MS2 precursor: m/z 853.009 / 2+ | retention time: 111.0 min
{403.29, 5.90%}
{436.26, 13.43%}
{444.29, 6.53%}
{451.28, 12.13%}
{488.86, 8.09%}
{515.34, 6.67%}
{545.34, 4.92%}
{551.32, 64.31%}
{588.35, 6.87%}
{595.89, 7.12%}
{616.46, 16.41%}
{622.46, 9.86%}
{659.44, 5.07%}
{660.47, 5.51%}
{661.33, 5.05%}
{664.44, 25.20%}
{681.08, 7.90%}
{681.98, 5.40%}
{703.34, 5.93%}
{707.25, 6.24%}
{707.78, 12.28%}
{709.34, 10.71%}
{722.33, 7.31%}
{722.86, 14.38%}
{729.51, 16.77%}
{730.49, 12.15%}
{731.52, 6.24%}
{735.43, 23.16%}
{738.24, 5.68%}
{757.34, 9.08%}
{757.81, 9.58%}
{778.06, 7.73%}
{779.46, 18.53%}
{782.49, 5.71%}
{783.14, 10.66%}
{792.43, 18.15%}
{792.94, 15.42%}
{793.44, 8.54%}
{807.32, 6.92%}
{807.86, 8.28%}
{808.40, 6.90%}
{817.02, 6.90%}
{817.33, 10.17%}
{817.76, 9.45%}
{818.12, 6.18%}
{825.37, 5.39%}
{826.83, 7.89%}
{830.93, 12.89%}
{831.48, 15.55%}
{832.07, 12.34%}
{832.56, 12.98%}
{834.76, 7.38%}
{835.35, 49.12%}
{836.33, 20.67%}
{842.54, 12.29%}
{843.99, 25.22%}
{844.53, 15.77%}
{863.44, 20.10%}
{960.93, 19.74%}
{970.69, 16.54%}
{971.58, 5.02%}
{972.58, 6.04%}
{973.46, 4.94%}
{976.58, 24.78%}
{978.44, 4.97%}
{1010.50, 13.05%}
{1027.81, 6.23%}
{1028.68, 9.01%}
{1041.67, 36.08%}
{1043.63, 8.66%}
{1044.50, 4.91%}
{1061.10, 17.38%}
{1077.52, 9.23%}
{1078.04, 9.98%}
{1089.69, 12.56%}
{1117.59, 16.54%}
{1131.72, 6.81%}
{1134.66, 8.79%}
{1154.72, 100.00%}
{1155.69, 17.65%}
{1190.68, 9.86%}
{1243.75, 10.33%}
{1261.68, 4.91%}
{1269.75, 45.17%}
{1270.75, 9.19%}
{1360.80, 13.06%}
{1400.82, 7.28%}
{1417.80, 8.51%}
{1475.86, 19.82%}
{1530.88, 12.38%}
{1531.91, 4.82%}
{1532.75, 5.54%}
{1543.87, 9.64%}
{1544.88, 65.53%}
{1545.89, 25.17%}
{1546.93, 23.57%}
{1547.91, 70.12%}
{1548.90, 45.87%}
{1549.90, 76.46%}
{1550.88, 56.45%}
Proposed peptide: (+304.21)-MDIAQLLTAVGLR, 90%
Chemical formula: C69[13C]7H134N18[15N]2O21S
Explained intensity: 36%
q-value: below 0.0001
Species: Streptomyces formicae
Identified fragments:
1154.72,y11
551.32,b2
1269.75,y12
1041.67,y10
843.99,precursor-H2O 2+
664.44,b3
976.58,b6
735.43,b4
863.44,b5
1155.69,y11 isotope
729.51,y7
970.69,y9
616.46,y6
436.26,b1
1360.80,b10
1089.69,b7
1530.88,b12
842.54,y8
1243.75,b9-H2O
1190.68,b8
1270.75,y12 isotope
1417.80,b11
1400.82,b11-NH3
515.34,y5
444.29,y4
971.58,y9 isotope
1261.68,b9
1531.91,b12 isotope

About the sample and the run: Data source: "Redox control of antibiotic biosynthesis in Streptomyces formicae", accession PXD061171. Sample source (organism): Streptomyces formicae. Sample details: material: whole-cell biomass; medium: SFM agar; time: 5 days growth. The proteins underwent trypsin digestion. Setup: Orbitrap Eclipse, CID. The fragment scans are low resolution (about ±0.5 m/z).